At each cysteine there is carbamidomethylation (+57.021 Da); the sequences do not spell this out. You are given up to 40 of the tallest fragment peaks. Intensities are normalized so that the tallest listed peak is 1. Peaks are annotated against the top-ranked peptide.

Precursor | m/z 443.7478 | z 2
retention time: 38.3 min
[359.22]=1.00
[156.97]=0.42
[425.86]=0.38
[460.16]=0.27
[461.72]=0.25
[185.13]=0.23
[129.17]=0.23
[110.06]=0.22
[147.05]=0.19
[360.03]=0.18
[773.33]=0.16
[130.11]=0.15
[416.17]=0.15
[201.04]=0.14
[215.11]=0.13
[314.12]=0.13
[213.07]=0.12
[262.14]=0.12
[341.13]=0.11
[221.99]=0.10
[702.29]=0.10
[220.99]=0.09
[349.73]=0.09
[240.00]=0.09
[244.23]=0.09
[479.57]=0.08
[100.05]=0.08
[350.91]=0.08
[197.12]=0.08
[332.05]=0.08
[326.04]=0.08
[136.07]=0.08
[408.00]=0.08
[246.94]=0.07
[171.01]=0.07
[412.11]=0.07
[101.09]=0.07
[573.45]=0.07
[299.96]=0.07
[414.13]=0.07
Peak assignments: y1 (147.05), a2 (156.97), b2 (185.13), y2 (262.14), b3 (314.12), y3-H2O (341.13), y3 (359.22), y3 isotope (360.03), y4 (460.16), y5 (573.45), y6 (702.29), y7 (773.33)
Assignment: LAEITPDK
Probability: 0.99
PTMs: none | Elemental formula: C39H67N9O14 | Calculated mass: 885.4807 Da | Mass error: +0.3 ppm | Backbone bonds with an ion: 7 of 7 | From protein: Maltose/maltodextrin-binding periplasmic protein (malE, P0AEX9) | Position in protein: 102-109 | Organism: Escherichia coli | Observed mass: 885.481 Da | Termini: one end was not made by the enzyme

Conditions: The sample comes from Arabidopsis thaliana. Sample conditions: material: inflorescence. The proteins were cleaved with trypsin. These are HCD spectra acquired on Orbitrap Fusion. Low-resolution MS/MS; allow 0.5 m/z on fragment masses.